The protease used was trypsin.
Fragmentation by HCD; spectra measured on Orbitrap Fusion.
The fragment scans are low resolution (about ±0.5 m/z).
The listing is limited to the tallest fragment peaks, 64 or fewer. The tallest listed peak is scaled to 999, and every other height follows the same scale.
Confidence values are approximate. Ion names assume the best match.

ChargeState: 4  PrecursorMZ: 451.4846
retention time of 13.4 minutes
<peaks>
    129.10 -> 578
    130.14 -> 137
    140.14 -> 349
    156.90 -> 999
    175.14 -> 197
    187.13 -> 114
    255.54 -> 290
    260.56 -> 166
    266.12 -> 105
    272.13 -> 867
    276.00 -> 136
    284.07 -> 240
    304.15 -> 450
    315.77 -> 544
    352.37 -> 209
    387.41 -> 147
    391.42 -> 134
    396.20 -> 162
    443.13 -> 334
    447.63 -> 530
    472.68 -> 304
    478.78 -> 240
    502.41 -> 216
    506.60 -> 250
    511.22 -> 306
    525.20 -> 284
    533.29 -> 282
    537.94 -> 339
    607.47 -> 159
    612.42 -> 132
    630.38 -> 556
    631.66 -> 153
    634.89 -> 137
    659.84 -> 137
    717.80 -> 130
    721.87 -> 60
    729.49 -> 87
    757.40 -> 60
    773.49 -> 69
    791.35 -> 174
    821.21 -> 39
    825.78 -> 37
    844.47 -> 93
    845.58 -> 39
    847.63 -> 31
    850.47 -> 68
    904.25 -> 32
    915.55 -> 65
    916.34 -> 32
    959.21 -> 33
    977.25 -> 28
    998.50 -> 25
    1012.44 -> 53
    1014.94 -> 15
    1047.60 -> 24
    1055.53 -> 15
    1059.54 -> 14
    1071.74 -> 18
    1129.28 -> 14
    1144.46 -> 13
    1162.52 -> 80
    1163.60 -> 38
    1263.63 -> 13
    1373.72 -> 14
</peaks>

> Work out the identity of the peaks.
630.38	y5
315.77	y5^2+
304.15	b5^2+
537.94	b10^2+
255.54	b4^2+
533.29	y4
506.60	y9^2+
175.14	y1
791.35	b7
396.20	b7^2+
612.42	y5-18
844.47	y7
729.49	y6
773.49	b7-18
915.55	y8
1012.44	y9
845.58	y7 M+1

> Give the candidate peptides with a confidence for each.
{"SHREPPSPADVPEKTR": 0.99}

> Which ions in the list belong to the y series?
y1, y4, y5, y6, y7, y8 and y9.

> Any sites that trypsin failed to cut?
2 (after R3 and K14).

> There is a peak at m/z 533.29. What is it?
mz=533.29; ion=y4; description=the last 4 residues (EKTR), charge 1+